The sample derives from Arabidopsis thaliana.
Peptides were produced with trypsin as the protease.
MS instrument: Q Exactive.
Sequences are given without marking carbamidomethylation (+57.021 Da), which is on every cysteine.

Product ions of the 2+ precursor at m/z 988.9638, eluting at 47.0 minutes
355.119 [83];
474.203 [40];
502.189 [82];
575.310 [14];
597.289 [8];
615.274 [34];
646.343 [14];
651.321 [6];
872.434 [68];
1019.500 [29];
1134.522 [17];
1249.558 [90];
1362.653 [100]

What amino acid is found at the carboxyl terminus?
K (lysine).

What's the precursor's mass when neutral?
Result 1975.913 Da; calc: (m/z − 1.00728) × 2.

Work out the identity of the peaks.
575.310 y5, 646.343 y6 +A, 872.434 y8 +PE, 1019.500 y9 +F, 1134.522 y10 +D, 1249.558 y11 +D, 1362.653 y12 +L, 355.119 b3 +(pyro)-QDQ, 502.189 b4 +F, 615.274 b5 +L, 597.289 internal PEAGEI

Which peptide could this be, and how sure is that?
(pyro)-QDQFLLDDFPEAGEIEK
Chance of being right: 0.99
Could also be: nothing close

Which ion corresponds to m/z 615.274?
m/z 615.274: b5, the first 5 residues (QDQFL), charge 1+.

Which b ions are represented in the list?
b3, b4 and b5.

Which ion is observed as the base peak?
Peak m/z 1362.653 -> y12: the last 12 residues (LDDFPEAGEIEK), charge 1+.

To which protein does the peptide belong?
UDP-glycosyltransferase 92A1 (UGT92A1, Q9LXV0), residues 177 to 193; it is shared, with other genes numbering 1.